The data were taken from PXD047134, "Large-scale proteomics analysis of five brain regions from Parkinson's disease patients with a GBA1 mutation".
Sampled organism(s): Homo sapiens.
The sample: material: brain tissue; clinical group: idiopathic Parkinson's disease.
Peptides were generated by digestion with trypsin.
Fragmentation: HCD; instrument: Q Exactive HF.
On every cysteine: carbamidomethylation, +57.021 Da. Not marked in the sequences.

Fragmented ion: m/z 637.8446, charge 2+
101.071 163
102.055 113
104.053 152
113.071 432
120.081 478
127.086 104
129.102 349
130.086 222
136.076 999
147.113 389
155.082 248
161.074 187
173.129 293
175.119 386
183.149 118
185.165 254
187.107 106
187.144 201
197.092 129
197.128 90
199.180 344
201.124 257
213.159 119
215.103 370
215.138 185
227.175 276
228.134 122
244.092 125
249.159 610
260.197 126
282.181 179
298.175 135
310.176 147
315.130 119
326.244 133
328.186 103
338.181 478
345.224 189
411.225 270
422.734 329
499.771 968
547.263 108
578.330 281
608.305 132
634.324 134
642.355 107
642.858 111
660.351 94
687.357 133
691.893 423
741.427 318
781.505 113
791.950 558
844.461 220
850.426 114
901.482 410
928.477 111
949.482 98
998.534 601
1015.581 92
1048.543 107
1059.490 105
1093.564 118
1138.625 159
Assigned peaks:
147.113: y1 +K
260.197: y2 +L
634.324: y5 +QDM
844.461: y7 +PL
422.734: y7^2
901.482: y8 +G
998.534: y9 +P
499.771: y9^2
129.102: y1-H2O
130.086: y1-NH3
249.159: a2
608.305: int. PGPLQD
101.071: imm Q
104.053: imm M
136.076: imm Y
Putative IDs:
1. YLPGPLQDMLK (near certain)
PTMs: none; Calculated mass: 1273.6740 Da; Precursor error: +0.5 ppm; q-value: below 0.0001; From protein: Complexin-1 (CPLX1, O14810); Protein positions: 123-133; Protein's organism: Homo sapiens; Precursor neutral mass: 1273.675 Da; Order not fixed by the main ion series: Y1-L2, P5-L6, Q7-M9